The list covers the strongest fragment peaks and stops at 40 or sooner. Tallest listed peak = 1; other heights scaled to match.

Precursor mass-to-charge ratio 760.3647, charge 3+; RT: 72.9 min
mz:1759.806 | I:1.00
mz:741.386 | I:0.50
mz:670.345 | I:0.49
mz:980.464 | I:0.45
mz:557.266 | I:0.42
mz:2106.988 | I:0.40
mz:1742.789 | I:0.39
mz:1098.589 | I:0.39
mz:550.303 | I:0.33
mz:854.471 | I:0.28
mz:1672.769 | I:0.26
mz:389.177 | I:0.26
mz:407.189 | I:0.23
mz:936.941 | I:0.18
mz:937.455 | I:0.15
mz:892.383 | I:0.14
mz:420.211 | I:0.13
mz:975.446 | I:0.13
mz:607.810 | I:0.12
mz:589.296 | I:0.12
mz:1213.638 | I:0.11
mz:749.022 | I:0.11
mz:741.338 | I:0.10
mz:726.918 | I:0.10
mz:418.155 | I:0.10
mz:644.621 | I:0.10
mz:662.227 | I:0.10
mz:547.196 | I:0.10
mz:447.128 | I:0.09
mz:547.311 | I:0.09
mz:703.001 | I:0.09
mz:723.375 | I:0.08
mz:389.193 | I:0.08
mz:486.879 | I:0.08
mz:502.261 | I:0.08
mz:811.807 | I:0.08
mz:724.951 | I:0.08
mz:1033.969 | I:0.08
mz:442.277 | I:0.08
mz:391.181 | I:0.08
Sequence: ATFSISNTDEDPFIAIHADSK (confidence 0.99)
Molecular formula: C100H151N25O36; Theoretical neutral mass: 2278.0754 Da; Precursor error: -1.4 ppm; Matched intensity: 72%; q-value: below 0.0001; Neutral mass: 2278.072 Da
Peak assignments:
mz:1759.806 | I:1.00 | ion:y(16)+
mz:741.386 | I:0.50 | ion:y(7)+
mz:670.345 | I:0.49 | ion:y(6)+
mz:980.464 | I:0.45 | ion:y(18)++
mz:557.266 | I:0.42 | ion:y(5)+
mz:2106.988 | I:0.40 | ion:y(19)+
mz:1742.789 | I:0.39 | ion:y(16)-NH3+
mz:1098.589 | I:0.39 | ion:y(10)+
mz:550.303 | I:0.33 | ion:none
mz:854.471 | I:0.28 | ion:y(8)+
mz:1672.769 | I:0.26 | ion:y(15)+
mz:389.177 | I:0.26 | ion:b(4)-H2O+
mz:407.189 | I:0.23 | ion:b(4)+
mz:936.941 | I:0.18 | ion:y(17)++
mz:937.455 | I:0.15 | ion:none
mz:892.383 | I:0.14 | ion:none
mz:420.211 | I:0.13 | ion:y(4)+
mz:975.446 | I:0.13 | ion:none
mz:607.810 | I:0.12 | ion:none
mz:589.296 | I:0.12 | ion:b(6)-H2O+
mz:1213.638 | I:0.11 | ion:none
mz:749.022 | I:0.11 | ion:none
mz:741.338 | I:0.10 | ion:none
mz:726.918 | I:0.10 | ion:none
mz:418.155 | I:0.10 | ion:internal SNTD
mz:644.621 | I:0.10 | ion:none
mz:662.227 | I:0.10 | ion:none
mz:547.196 | I:0.10 | ion:none
mz:447.128 | I:0.09 | ion:none
mz:547.311 | I:0.09 | ion:none
mz:703.001 | I:0.09 | ion:y(19)+++
mz:723.375 | I:0.08 | ion:y(7)-H2O+
mz:389.193 | I:0.08 | ion:none
mz:486.879 | I:0.08 | ion:none
mz:502.261 | I:0.08 | ion:b(5)-H2O+
mz:811.807 | I:0.08 | ion:none
mz:724.951 | I:0.08 | ion:none
mz:1033.969 | I:0.08 | ion:none
mz:442.277 | I:0.08 | ion:none
mz:391.181 | I:0.08 | ion:none

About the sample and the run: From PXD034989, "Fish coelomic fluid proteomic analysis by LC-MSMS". The enzyme used for digestion was trypsin. Data were collected on timsTOF Pro.